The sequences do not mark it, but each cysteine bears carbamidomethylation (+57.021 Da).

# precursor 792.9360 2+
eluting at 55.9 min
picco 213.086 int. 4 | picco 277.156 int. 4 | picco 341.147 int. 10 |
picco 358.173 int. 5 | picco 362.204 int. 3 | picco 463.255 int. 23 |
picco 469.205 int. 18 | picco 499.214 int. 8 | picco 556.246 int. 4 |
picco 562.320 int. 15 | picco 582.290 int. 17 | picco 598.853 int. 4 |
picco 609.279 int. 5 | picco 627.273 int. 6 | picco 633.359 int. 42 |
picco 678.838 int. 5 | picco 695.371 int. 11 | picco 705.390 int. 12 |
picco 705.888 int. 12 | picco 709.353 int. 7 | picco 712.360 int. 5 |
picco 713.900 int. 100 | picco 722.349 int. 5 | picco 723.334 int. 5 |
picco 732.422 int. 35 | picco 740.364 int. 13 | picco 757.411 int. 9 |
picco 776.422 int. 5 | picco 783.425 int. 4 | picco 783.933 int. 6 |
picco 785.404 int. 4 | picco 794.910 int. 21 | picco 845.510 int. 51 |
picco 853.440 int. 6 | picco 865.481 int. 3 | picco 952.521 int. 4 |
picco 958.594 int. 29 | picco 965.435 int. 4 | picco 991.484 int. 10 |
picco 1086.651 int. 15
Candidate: ASPDQQILVAVTNTK, probability 0.99
Modified residues: none
Chemical formula: C68H117N19O24
Precursor error: +3.5 ppm
Matched intensity: 85%
Cleavages seen: 10 of 14
Protein: Elongator complex protein 1 (EDS130_LOCUS13169, A0A815Q068)
Ions assigned: 362.204 [y3+]; 463.255 [y4+]; 562.320 [y5+]; 633.359 [y6+]; 732.422 [y7+]; 845.510 [y8+]; 958.594 [y9+]; 1086.651 [y10+]; 713.900 [y13++]; 757.411 [y14++]; 499.214 [b5+]; 627.273 [b6+]; 740.364 [b7+]; 853.440 [b8+]; 952.521 [b9+]; 598.853 [y11-H2O++]; 705.390 [y13-NH3++]; 722.349 [b7-H2O+]; 723.334 [b7-NH3+]; 712.360 [a7+]; 783.933 [parent-H2O++]; 213.086 [int(PD)]; 341.147 [int(PDQ)]; 469.205 [int(PDQQ)]; 582.290 [int(PDQQI)]; 695.371 [int(PDQQIL)]; 705.888 [y13-NH3++ iso1]

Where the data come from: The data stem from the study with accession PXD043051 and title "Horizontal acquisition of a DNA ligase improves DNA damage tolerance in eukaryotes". The sample was sourced from Adineta vaga. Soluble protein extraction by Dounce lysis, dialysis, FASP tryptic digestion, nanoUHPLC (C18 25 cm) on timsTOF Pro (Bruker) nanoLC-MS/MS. Digestion was done with trypsin. Instrument: timsTOF Pro.